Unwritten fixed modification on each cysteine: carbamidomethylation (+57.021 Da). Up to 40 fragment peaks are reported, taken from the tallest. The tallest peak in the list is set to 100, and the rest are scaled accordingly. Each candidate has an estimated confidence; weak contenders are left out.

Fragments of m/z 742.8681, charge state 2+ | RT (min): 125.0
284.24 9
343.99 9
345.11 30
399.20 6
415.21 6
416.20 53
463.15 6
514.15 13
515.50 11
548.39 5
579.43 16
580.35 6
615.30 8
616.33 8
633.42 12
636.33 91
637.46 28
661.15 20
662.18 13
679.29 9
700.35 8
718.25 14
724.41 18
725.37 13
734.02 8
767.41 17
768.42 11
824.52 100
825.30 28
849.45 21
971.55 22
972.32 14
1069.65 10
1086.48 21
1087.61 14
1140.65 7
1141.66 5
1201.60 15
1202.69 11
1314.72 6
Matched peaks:
- y8, 824.52
- y6, 636.33
- y4, 416.20
- y3, 345.11
- y6 iso1, 637.46
- y9, 971.55
- y10, 1086.48
- b8, 849.45
- b6, 661.15
- y7, 767.41
- y5, 579.43
- y11, 1201.60
- y10 iso1, 1087.61
- b7, 718.25
- b5, 514.15
- a6, 633.42
- y11 iso1, 1202.69
- b10, 1069.65
- b3, 284.24
- b7-H2O, 700.35
- prec-H2O²⁺, 734.02
- b11, 1140.65
- y12, 1314.72
- y5 iso1, 580.35
- b11 iso1, 1141.66
Call: VALDDFGMGYAGLR
Assignment confidence: near certain
Alternative assignments: -
Modifications: none
Molecular formula: C66H101N17O20S
Monoisotopic mass: 1483.7129 Da
Precursor mass error: +5.9 ppm
Explained intensity: 77%
Bonds covered: 10 of 13
Source protein: Probable cyclic di-GMP phosphodiesterase PdeK (pdeK, P37649)
Protein positions: 561-574
Taxon: Escherichia coli
Precursor neutral mass: 1483.722 Da
Order not fixed by the main ion series: V1-A2, G12-R14

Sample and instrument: Sample from Escherichia coli. The sample: material: cells. Peptides were produced with trypsin as the protease. Instrument used: LTQ Orbitrap Elite. Fragmentation used: CID. Expect fragment mass errors of up to 0.5 m/z.